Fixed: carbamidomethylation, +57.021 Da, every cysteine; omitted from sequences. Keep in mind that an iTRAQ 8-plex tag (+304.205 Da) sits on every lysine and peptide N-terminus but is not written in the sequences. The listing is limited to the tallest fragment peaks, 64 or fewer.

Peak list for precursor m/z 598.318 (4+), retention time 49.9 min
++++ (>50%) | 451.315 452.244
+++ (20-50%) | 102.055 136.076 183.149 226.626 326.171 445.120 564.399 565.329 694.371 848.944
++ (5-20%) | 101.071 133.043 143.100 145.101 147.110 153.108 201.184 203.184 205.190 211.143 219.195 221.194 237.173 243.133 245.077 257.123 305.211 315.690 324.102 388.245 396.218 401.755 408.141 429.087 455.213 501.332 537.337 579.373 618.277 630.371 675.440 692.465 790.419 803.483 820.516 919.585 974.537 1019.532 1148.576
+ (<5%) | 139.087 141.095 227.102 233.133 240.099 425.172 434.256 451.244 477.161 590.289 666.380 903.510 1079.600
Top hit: M[+15.9949]IEPIDEYCVQQLK, probability 99%
PTMs: oxidation on M1; Formula: C91[13C]14H172N24[15N]2O32S2; Calculated mass: 2389.2483 Da; Backbone bonds with an ion: 9 of 13; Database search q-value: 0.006; Measured neutral mass: 2389.243 Da; Residues the ladder does not order: P4-D6, Y8-C9
Fragment ions: 451.315 (y1) | 564.399 (y2) | 820.516 (y4) | 919.585 (y5) | 848.944 (y11^2) | 452.244 (b1) | 565.329 (b2) | 694.371 (b3) | 1019.532 (b6) | 1148.576 (b7) | 803.483 (y4-NH3) | 501.332 (b2-CH4SO) | 630.371 (b3-CH4SO) | 537.337 (a2) | 666.380 (a3) | 183.149 (internal-PI-CO) | 211.143 (internal-PI) | 227.102 (internal-EP) | 243.133 (internal-IE) | 245.077 (internal-DE) | 257.123 (internal-QQ) | 324.102 (internal-YC) | 326.171 (internal-PID) | 408.141 (internal-DEY) | 455.213 (internal-EPID) | 618.277 (internal-PIDEY) | 101.071 (Q immonium) | 102.055 (E immonium) | 133.043 (C(cam) immonium) | 136.076 (Y immonium) | 305.211 (tag ion)

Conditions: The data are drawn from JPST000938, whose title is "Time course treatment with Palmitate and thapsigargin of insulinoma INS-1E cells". The sample was obtained from Rattus rattus. Sample details: material: INS-1E insulinoma cells; strain: INS-1E. The sample was digested using trypsin. Which instrument and fragmentation? LTQ Orbitrap Velos and HCD.